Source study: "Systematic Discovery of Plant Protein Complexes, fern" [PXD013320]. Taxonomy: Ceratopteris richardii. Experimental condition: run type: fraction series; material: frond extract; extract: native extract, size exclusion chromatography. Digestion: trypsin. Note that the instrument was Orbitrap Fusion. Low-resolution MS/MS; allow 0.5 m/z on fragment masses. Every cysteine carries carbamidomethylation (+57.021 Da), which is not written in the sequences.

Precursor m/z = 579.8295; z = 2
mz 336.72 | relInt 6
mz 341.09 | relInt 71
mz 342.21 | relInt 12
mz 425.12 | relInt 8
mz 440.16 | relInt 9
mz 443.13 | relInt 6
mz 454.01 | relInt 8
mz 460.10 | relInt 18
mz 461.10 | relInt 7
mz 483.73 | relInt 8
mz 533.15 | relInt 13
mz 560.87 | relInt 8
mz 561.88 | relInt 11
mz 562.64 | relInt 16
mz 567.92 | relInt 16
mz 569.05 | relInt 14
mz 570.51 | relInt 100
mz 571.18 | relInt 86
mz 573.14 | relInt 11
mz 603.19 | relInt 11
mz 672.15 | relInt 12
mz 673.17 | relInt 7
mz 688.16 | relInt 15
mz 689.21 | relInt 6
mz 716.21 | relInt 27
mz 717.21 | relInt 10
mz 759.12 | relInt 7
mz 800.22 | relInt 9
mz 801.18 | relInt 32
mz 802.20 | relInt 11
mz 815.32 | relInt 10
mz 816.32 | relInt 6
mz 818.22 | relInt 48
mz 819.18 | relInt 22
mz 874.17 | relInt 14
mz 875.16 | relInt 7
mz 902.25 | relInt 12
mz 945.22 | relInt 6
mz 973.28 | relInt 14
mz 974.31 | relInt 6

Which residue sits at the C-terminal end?
That is lysine (K).

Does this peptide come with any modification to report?
No reportable modification.

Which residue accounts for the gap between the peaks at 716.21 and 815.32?
A gap of 99.11 fits valine (V), residue mass 99.07.

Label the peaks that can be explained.
341.09 (y3), 440.16 (y4), 603.19 (y5), 716.21 (y6), 815.32 (y7), 902.25 (y8), 973.28 (y9), 818.22 (b8), 425.12 (b5-H2O), 800.22 (b8-H2O), 801.18 (b8-NH3), 570.51 (p-H2O^2+), 717.21 (y6 M+1), 802.20 (b8-NH3 M+1), 816.32 (y7 M+1), 819.18 (b8 M+1), 974.31 (y9 M+1)

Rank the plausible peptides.
ANASVIYVPPK (prob. 0.99)

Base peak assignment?
The peak at m/z 570.51 is p-H2O^2+: the whole peptide after loss of water.

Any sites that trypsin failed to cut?
No, none.

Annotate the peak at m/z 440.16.
The peak at m/z 440.16 is y4: the last 4 residues (VPPK), charge 1+.

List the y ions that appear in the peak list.
y3, y4, y5, y6, y7, y8 and y9.